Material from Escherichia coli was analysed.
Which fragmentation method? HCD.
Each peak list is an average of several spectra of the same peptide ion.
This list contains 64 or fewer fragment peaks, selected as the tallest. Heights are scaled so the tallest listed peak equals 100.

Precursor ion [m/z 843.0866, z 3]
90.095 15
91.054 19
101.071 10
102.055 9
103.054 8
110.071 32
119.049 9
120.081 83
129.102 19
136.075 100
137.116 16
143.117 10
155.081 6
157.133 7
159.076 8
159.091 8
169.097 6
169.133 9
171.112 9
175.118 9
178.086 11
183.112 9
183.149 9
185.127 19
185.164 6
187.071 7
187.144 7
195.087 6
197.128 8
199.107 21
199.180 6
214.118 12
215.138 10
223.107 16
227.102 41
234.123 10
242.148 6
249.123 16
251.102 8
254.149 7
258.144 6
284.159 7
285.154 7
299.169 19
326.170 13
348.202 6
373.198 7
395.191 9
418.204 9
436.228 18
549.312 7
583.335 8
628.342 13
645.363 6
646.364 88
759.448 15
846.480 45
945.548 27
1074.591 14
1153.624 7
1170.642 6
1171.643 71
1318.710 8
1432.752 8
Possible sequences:
1) YSDNGSTLSAVNFPEVSLPLHGGR[+10.0083] - 0.99
Mods: a heavy SILAC label on R24
Molecular formula: C104[13C]6H169N27[15N]4O37
Share of listed intensity explained: 73%
Residues whose order the peaks leave open: Y1-S2, D3-V11
Fragment assignments: 185.13 = y1; 242.15 = y2; 299.17 = y3; 436.23 = y4; 549.31 = y5; 646.36 = y6; 759.45 = y7; 846.48 = y8; 945.55 = y9; 1074.59 = y10; 1171.64 = y11; 1318.71 = y12; 1432.75 = y13; 251.10 = b2; 1153.62 = y11-H2O; 223.11 = a2; 143.12 = internal-AV-CO; 159.08 = internal-SA; 171.11 = internal-AV; 187.14 = internal-TL-CO; 195.09 = internal-HG; 197.13 = internal-TL-H2O; 199.11 = internal-PE-CO; 214.12 = internal-VN; 215.14 = internal-TL; 227.10 = internal-PE; 258.14 = internal-SAV; 285.15 = internal-AVN; 326.17 = internal-PEV; 348.20 = internal-PLH; 102.06 = imm E; 110.07 = imm H; 120.08 = imm F; 136.08 = imm Y